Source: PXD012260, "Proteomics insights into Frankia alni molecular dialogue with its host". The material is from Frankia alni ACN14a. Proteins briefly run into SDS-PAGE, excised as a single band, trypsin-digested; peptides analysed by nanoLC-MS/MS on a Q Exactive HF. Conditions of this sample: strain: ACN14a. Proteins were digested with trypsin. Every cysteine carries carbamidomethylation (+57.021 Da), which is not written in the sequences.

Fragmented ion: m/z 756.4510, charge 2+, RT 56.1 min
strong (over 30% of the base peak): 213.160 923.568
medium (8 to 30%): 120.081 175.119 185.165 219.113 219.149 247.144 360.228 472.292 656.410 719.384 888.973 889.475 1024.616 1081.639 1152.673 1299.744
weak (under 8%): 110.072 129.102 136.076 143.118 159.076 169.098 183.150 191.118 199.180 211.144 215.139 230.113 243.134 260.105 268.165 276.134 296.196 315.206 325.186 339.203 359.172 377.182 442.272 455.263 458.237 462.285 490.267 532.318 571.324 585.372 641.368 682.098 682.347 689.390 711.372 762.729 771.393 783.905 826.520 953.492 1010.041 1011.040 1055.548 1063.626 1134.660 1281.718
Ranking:
* LVFAGTPAVALPSLR	high
Modifications: none
Theoretical neutral mass: 1510.8871 Da
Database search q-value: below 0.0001
Taxon: Frankia alni
Assignments: immonium F = 120.081, int. GT = 159.076, int. PA = 169.098, y1 = 175.119, int. LP-CO = 183.150, a2 = 185.165, int. FA-CO = 191.118, int. LP = 211.144, b2 = 213.160, int. FA = 219.113, int. VF-CO = 219.149, int. AGT = 230.113, int. VF = 247.144, int. PAV = 268.165, int. FAG = 276.134, int. PAVA = 339.203, b3 = 360.228, int. FAGT = 377.182, y4-NH3 = 455.263, y9++ = 462.285, y4 = 472.292, y11-H2O++ = 532.318, b6-H2O = 571.324, y5 = 585.372, y13-H2O++ = 641.368, y6 = 656.410, y8 = 826.520, y9 = 923.568, y10 = 1024.616, y11-H2O = 1063.626, y11 = 1081.639, y12-H2O = 1134.660, y12 = 1152.673, y13 = 1299.744